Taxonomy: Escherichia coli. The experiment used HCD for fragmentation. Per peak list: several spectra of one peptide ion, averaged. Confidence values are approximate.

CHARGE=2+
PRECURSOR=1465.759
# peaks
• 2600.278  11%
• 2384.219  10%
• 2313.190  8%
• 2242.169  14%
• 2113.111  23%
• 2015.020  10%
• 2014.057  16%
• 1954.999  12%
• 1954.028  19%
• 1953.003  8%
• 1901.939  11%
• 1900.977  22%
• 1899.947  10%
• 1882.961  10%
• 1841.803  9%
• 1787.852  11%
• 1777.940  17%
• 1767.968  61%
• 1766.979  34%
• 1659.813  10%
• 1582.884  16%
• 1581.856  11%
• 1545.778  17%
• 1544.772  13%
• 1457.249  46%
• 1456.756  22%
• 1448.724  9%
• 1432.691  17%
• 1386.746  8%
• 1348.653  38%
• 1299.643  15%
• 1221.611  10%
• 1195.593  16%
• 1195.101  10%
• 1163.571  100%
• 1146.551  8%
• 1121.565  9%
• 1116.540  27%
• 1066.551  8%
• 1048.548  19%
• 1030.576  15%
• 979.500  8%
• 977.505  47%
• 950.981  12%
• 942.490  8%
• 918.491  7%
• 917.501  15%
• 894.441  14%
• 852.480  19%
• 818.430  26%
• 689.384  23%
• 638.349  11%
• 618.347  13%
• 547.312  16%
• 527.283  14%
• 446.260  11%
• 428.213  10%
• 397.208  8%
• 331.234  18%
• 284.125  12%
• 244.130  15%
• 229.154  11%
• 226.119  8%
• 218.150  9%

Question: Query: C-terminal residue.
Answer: K, lysine.

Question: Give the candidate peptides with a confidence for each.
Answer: RLVTYQTDAN(deam)GQPVN(deam)QILVEAATDIAK
Certainty: confident
Runners-up: n/a

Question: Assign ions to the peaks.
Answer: {"218.15": "y2", "331.23": "y3", "446.26": "y4", "547.31": "y5", "618.35": "y6", "689.38": "y7", "818.43": "y8", "917.50": "y9", "1030.58": "y10", "1386.75": "y13", "1582.88": "y15", "1767.97": "y17", "1882.96": "y18", "1954.03": "y19", "977.51": "b8", "1048.55": "b9", "1163.57": "b10", "1348.65": "b12", "1544.77": "b14", "1659.81": "b15", "1787.85": "b16", "894.44": "b16^2", "1900.98": "b17", "950.98": "b17^2", "2014.06": "b18", "2113.11": "b19", "2242.17": "b20", "1121.57": "b20^2", "2313.19": "b21", "2384.22": "b22", "2600.28": "b24", "1146.55": "b10-17", "942.49": "b17-17^2", "1456.76": "precursor-18^2", "1457.25": "precursor-17^2", "226.12": "int. QP", "244.13": "int. AAT", "918.49": "y9 iso1", "1545.78": "b14 iso1", "1955.00": "y19 iso1"}

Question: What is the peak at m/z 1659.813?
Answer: That's b15 at m/z 1659.813, in other words the first 15 residues (RLVTYQTDANGQPVN), charge 1+.